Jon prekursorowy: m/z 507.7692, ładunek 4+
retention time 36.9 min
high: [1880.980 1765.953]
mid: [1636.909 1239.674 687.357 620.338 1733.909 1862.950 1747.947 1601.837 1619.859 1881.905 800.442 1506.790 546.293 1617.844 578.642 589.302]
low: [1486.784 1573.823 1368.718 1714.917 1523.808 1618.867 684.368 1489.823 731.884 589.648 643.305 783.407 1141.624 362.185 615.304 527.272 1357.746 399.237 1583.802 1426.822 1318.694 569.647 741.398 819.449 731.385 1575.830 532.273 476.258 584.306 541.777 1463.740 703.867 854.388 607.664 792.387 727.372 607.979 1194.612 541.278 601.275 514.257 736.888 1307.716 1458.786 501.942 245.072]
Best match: FDELREPNARLPNGRPF, 99%
Mods: none | Elemental formula: C90H138N28O26 | Error: +6.9 ppm | Bond coverage: 11 of 16
Annotation:
399.237,ELR internal
476.258,y4
589.302,b15+++
684.368,y12++
687.357,y6
783.407,y7-NH3
800.442,y7
1141.624,y10
1506.790,y13-NH3
1523.808,y13
1618.867,y14-H2O
1619.859,y14-NH3
1636.909,y14
1747.947,y15-H2O
1765.953,y15
1862.950,b16
1880.980,y16

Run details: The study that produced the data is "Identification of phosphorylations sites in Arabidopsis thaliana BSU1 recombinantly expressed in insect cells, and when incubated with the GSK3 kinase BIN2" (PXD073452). In terms of species, the sample is from Arabidopsis thaliana. Enzyme: chymotrypsin.